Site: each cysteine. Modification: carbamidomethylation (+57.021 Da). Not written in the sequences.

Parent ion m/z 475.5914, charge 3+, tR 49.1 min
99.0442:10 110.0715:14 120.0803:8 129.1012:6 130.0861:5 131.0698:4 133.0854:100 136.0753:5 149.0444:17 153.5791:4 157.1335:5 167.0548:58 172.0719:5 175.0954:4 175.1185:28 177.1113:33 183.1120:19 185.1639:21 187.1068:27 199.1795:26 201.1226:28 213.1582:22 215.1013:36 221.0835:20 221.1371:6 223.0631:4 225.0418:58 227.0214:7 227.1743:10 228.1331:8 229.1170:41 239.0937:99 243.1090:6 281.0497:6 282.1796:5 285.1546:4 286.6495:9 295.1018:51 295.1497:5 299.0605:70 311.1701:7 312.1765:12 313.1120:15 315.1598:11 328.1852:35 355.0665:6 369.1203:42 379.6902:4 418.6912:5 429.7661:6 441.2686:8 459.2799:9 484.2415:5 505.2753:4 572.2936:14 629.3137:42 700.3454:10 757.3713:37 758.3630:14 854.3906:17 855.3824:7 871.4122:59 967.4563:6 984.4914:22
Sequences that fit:
- IDVLINGAGPYHR	99%
Modifications: none | Molecular formula: C64H101N19O18 | Calculated monoisotopic mass: 1423.7572 Da | Intensity explained: 32% | Backbone bonds with an ion: 10 of 12 | Measured neutral mass: 1423.752 Da | Residues the ladder does not order: I1-D2, P10-Y11
Annotation:
110.0715 → imm H
136.0753 → imm Y
175.1185 → y(1)
201.1226 → a(2)
229.1170 → b(2)
243.1090 → internal NGA
285.1546 → internal ING
286.6495 → y(4)(2+)
295.1497 → y(2)-NH3
312.1765 → y(2)
315.1598 → y(5)(2+)
328.1852 → b(3)
441.2686 → b(4)
484.2415 → y(9)-NH3(2+)
572.2936 → y(4)
629.3137 → y(5)
700.3454 → y(6)
757.3713 → y(7)
854.3906 → y(8)-NH3
871.4122 → y(8)
984.4914 → y(9)

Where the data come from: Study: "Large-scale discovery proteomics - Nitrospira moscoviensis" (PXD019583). Material from Nitrospira moscoviensis was analysed. Sample conditions: run type: fraction series; strain: M-1; genome: NZ_CP011801.1; material: cells; medium: NOB mineral salts medium with nitrite; setting: membrane bioreactor, steady state; extract: soluble protein fraction, high pH reversed-phase fractionated; fraction: high pH fraction 8. Digestion: trypsin. The spectra were recorded on Q Exactive.